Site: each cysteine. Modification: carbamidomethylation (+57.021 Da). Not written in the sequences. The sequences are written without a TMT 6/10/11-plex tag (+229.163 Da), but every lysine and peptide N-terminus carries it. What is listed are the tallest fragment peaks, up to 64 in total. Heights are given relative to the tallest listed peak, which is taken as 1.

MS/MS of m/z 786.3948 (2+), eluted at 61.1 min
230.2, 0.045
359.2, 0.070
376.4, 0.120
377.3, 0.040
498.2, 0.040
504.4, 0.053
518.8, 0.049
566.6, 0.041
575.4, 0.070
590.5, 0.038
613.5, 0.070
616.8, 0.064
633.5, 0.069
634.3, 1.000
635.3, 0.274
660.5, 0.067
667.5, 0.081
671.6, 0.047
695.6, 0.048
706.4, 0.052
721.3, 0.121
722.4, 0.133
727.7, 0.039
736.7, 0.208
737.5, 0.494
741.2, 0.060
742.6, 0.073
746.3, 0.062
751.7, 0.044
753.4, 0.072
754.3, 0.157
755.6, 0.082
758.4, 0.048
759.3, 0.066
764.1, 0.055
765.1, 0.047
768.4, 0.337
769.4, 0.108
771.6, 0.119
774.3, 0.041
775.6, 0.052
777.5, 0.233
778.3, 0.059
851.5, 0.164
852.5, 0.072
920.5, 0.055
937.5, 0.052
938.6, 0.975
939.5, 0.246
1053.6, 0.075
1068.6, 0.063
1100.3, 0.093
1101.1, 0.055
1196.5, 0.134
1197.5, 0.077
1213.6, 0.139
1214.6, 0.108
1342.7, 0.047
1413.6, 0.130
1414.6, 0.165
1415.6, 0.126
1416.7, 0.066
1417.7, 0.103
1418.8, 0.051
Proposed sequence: ECDSPSYQK
Confidence: 0.99
Lower-ranked matches: nothing close
Modified residues: only the fixed ones | Theoretical neutral mass: 1570.7703 Da | Explained intensity: 59% | Backbone bonds with an ion: 8 of 8 | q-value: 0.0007 | Measured neutral mass: 1570.775 Da
Peaks accounted for: 634.3 -> b3, 938.6 -> y6, 737.5 -> y4-17, 635.3 -> b3 M+1, 939.5 -> y6 M+1, 777.5 -> precursor-18^2, 851.5 -> y5, 754.3 -> y4, 1213.6 -> y8, 1196.5 -> b8, 721.3 -> b4, 376.4 -> y1, 1214.6 -> y8 M+1, 667.5 -> y3, 1197.5 -> b8 M+1, 1053.6 -> y7, 852.5 -> y5 M+1, 359.2 -> b1, 1068.6 -> b7, 920.5 -> y6-18, 504.4 -> y2, 377.3 -> y1 M+1

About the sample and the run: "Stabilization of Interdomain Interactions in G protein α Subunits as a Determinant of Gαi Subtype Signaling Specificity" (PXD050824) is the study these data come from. Sample organism: Homo sapiens. On-bead tryptic digestion of proximity-labeled proteins, TMT 11-plex labeling, high-pH reversed-phase fractionation into eight fractions; nanoLC C18 50 cm, Orbitrap Fusion with multinotch SPS-MS3 quantitation. Enzyme: trypsin. The instrument in this experiment was Orbitrap Fusion; ions were fragmented by CID. Expect fragment mass errors of up to 0.5 m/z.